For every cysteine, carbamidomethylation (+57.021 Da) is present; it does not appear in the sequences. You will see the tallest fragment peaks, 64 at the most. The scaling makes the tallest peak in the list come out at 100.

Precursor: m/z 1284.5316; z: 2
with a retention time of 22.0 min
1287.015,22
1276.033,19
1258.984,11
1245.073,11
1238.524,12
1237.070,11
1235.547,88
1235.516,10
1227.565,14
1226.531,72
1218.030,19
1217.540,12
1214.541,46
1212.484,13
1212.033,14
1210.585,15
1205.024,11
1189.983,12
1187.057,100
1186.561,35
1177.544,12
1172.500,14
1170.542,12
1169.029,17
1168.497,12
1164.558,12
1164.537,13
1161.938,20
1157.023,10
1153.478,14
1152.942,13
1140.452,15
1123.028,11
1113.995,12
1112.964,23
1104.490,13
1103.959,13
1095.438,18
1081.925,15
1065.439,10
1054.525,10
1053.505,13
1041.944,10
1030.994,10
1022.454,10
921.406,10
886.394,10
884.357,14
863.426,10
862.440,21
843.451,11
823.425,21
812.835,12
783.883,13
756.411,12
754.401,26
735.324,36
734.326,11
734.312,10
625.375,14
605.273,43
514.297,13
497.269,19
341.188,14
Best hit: KPDGVKES(ph)TESSNTT(ph)IEDEDVK (0.30); KPDGVKES(ph)TESS(ph)NTTIEDEDVK (0.25); KPDGVKES(ph)TESSNT(ph)TIEDEDVK (0.25); KPDGVKES(ph)TES(ph)SNTTIEDEDVK (0.10)
Source protein: Calcium/calmodulin-dependent protein kinase type II subunit delta (CAMK2D, Q13557)
Protein positions: 323-344
Matched peaks under the best match:
1235.547  parent-H3PO4^2
605.273  y5
754.401  b7
1112.964  b20-H3PO4^2
823.425  b8-H3PO4
1161.938  b20^2
497.269  b5
1276.033  parent-NH3^2
1095.438  b19-H2O^2
625.375  b6
341.188  b3
1227.565  b12-H3PO4
1053.505  b10-H3PO4
1152.942  b20-H2O^2
1238.524  b11
734.326  y6
921.406  b8
1022.454  b9
1065.439  y19-H3PO4^2

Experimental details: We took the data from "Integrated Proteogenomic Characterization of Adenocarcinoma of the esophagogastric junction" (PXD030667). Organism: Homo sapiens. For digestion, trypsin was used. Analysis was carried out on autoflex.